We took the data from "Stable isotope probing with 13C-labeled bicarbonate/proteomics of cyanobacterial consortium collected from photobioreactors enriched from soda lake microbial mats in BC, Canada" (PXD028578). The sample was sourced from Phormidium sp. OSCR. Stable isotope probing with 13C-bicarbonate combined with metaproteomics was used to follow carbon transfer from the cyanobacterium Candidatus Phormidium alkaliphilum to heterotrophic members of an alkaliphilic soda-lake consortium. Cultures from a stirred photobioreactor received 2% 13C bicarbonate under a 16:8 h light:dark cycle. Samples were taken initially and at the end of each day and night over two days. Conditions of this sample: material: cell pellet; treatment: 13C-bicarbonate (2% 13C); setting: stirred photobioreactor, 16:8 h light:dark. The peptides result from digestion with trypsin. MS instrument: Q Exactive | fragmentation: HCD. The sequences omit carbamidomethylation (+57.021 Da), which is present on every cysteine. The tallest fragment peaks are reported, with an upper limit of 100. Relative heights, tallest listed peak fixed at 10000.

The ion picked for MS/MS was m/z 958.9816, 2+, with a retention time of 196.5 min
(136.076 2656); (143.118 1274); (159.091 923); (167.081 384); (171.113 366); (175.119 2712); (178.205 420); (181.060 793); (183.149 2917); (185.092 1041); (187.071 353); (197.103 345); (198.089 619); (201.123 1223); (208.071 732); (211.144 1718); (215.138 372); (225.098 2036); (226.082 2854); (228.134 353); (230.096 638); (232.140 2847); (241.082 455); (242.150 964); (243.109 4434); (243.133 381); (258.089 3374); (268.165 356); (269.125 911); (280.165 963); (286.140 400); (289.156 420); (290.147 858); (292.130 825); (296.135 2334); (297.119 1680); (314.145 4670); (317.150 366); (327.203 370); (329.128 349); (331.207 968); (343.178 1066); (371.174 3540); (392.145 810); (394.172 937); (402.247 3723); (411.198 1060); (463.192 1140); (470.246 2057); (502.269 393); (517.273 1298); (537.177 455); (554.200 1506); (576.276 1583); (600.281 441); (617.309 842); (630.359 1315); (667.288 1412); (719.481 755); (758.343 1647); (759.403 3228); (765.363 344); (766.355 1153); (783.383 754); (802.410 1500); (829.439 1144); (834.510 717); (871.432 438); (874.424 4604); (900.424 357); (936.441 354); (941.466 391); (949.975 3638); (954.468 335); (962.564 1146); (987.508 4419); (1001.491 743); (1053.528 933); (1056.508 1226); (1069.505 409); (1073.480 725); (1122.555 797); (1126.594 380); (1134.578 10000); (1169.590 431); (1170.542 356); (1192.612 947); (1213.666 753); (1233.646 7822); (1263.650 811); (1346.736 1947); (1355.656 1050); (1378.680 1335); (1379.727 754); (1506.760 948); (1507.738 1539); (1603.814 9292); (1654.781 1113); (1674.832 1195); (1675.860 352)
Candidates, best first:
1. QNAPCIVFIDEIDAVGR, firm
Chemical formula: C83H133N23O27S
Calculated mass: 1915.9462 Da
Bond coverage: 15 of 16
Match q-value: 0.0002
Measured neutral mass: 1915.949 Da
Residues whose order the peaks leave open: Q1-N2
Fragment ions: 175.119 y1; 187.071 int. DA; 215.138 int. EI-CO; 225.098 b2-H2O; 226.082 b2-NH3; 228.134 int. AVG; 230.096 int. PC-CO; 232.140 y2; 243.109 b2; 243.133 int. EI; 258.089 int. PC; 286.140 int. DAV; 296.135 b3-H2O; 297.119 b3-NH3; 314.145 b3; 329.128 int. APC; 331.207 y3; 371.174 int. PCI; 394.172 b4-NH3; 402.247 y4; 411.198 b4; 470.246 int. PCIV; 517.273 y5; 554.200 b5-NH3; 617.309 int. PCIVF; 630.359 y6; 667.288 b6-NH3; 759.403 y7; 765.363 b7-H2O; 766.355 b7-NH3; 783.383 b7; 802.410 y14++; 874.424 y8; 949.975 parent-H2O++; 987.508 y9; 1134.578 y10; 1233.646 y11; 1346.736 y12; 1506.760 y13; 1603.814 y14
Likely also present: AVPIYQTTSYVFEDADDGADLFALKK, 3+, precursor 959.81. Ions: 171.113 b2; 268.165 b3; 719.481 y6; 834.510 y7; 962.564 y9; 1192.612 y11; 1263.650 y12; 1378.680 y13